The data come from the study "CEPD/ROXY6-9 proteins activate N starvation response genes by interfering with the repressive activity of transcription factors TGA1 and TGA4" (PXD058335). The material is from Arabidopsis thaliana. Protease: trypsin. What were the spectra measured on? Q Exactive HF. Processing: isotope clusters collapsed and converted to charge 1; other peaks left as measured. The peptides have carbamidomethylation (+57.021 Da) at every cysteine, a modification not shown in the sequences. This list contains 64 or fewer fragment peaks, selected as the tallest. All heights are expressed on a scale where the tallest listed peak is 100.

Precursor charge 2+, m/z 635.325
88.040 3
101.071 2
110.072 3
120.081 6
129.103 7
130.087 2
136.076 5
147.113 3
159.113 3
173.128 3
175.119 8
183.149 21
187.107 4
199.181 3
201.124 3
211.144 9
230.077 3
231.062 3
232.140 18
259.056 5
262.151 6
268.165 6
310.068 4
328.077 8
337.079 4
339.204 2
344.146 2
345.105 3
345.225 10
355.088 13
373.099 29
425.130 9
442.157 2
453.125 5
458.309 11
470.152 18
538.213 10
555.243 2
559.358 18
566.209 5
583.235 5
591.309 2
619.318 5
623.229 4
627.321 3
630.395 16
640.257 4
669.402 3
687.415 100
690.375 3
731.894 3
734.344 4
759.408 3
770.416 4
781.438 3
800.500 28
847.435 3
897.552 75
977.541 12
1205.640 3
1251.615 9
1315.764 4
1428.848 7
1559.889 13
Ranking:
- [Formyl]-DDNPIGATLIGR, fair, 75%
- another sequence or form, speculative, 25%
Precursor neutral mass: 1268.635 Da
Peak identities: 175.119 = y1, 232.140 = y2, 345.225 = y3, 458.309 = y4, 559.358 = y5, 630.395 = y6, 687.415 = y7, 800.500 = y8, 897.552 = y9, 259.056 = b2, 373.099 = b3, 470.152 = b4, 583.235 = b5, 640.257 = b6, 669.402 = y7-H2O, 355.088 = b3-H2O, 453.125 = b4-NH3, 566.209 = b5-NH3, 623.229 = b6-NH3, 231.062 = a2, 345.105 = a3, 442.157 = a4, 555.243 = a5, 183.149 = PI-CO internal, 211.144 = PI internal, 230.077 = DN internal, 268.165 = PIG internal, 339.204 = PIGA internal, 88.040 = imm. D